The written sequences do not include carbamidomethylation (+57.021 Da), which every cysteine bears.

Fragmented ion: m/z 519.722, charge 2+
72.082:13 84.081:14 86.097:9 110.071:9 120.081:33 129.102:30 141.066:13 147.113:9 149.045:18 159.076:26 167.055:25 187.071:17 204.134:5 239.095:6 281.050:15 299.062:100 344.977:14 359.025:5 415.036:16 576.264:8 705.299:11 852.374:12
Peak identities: 84.081 imm(K-NH3), 120.081 imm(F), 129.102 y1-H2O, 147.113 y1, 159.076 a2, 187.071 b2, 576.264 y5, 705.299 y6, 852.374 y7
Candidate: GEFEEDGQK
How sure: very strong
Also possible: -
Calculated mass: 1037.4302 Da | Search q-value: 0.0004 | Organism: Pseudomonas putida | Residues the ladder does not order: G1-E2, E5-Q8

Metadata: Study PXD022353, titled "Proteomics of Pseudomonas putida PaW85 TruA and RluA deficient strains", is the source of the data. Sample from Pseudomonas putida KT2440. Conditions of this sample: strain: PaW85 (KT2440 isogenic); material: whole cells; genotype: wild type; medium: M9 glucose + casamino acids; time: mid-log phase. Digestion enzyme: trypsin. The mass spectrometer used for acquisition was LTQ Orbitrap XL.